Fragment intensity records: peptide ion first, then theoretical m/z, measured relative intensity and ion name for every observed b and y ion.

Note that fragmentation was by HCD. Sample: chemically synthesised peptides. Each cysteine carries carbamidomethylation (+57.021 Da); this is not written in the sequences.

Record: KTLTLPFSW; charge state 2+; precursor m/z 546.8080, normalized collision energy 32
205.0972|98.00 y(1)
230.1499|3.00 b(2)
292.1292|100.00 y(2)
327.7129|5.00 b(6)++
343.2340|8.00 b(3)
439.1976|6.00 y(3)
444.2816|9.00 b(4)
536.2504|40.99 y(4)
557.3657|71.00 b(5)
649.3344|8.00 y(5)
654.4185|9.00 b(6)
801.4869|38.99 b(7)
888.5189|28.00 b(8)

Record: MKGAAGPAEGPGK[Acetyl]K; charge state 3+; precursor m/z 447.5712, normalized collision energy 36
147.1128|13.00 y(1)
236.1499|48.00 y(4)++
260.1427|5.00 b(2)
264.6606|10.00 y(5)++
307.1600|8.00 b(7)++
317.1642|4.00 b(3)
317.2183|32.01 y(2)
374.2398|50.98 y(3)
388.2013|3.00 b(4)
407.1998|3.00 b(9)++
459.2384|6.00 b(5)
471.2926|72.02 y(4)
516.2599|100.00 b(6)
528.3140|87.01 y(5)
613.3126|3.00 b(7)
657.3566|35.01 y(6)
684.3497|23.00 b(8)
728.3937|26.00 y(7)
813.3923|2.00 b(9)
825.4465|3.00 y(8)
882.4680|1.00 y(9)

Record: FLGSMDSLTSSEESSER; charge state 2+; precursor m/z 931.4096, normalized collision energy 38
175.1190|52.00 y(1)
261.1598|41.99 b(2)
304.1616|4.00 y(2)
318.1812|16.00 b(3)
391.1936|9.00 y(3)
405.2133|5.00 b(4)
478.2256|39.99 y(4)
606.2729|3.00 y(11)++
607.2682|29.00 y(5)
736.3108|10.00 y(6)
823.3428|36.01 y(7)
910.3748|62.99 y(8)
1011.4225|100.00 y(9)
1124.5066|32.01 y(10)
1211.5386|56.01 y(11)
1326.5656|37.99 y(12)
1457.6061|11.00 y(13)
1544.6381|4.00 y(14)
1601.6595|18.99 y(15)

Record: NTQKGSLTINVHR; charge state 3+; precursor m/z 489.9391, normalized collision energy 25
156.5926|2.33 y(2)++
175.1190|15.11 y(1)
216.0979|9.30 b(2)
263.1483|13.95 y(4)++
312.1779|20.94 y(2)
319.6903|25.59 y(5)++
365.1981|3.49 b(7)++
370.2141|19.76 y(6)++
411.2463|18.60 y(3)
415.7220|13.95 b(8)++
426.7561|3.49 y(7)++
472.2640|3.49 b(9)++
498.7829|25.59 y(9)++
525.2892|100.00 y(4)
562.8304|17.44 y(10)++
626.8597|22.09 y(11)++
638.3733|44.19 y(5)
677.3835|11.63 y(12)++
729.3890|15.11 b(7)
739.4210|13.95 y(6)
830.4366|26.73 b(8)
943.5208|3.49 b(9)

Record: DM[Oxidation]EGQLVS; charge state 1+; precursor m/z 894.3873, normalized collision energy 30
263.0696|89.01 b(2)
392.1122|71.00 b(3)
449.1337|49.00 b(4)
577.1923|95.02 b(5)
690.2763|100.00 b(6)
789.3447|17.00 b(7)

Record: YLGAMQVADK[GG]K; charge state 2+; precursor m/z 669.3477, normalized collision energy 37
147.1128|13.00 y(1)
277.1547|37.99 b(2)
334.1761|52.00 b(3)
389.2507|100.00 y(2)
405.2133|8.00 b(4)
504.2776|41.99 y(3)
575.3148|60.99 y(4)
674.3832|45.00 y(5)
802.4418|13.00 y(6)
933.4822|27.00 y(7)
1004.5193|11.00 y(8)
1061.5408|52.98 y(9)
1174.6249|6.00 y(10)

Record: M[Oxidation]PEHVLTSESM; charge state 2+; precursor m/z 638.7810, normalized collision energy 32
150.0583|71.00 y(1)
237.0903|100.00 y(2)
245.0954|5.00 b(2)
362.1783|9.00 b(6)++
366.1329|6.00 y(3)
412.7022|8.00 b(7)++
511.1969|18.99 b(4)
610.2654|40.99 b(5)
723.3494|37.99 b(6)
824.3971|21.00 b(7)
911.4291|11.00 b(8)
1040.4717|21.00 b(9)
1127.5038|6.00 b(10)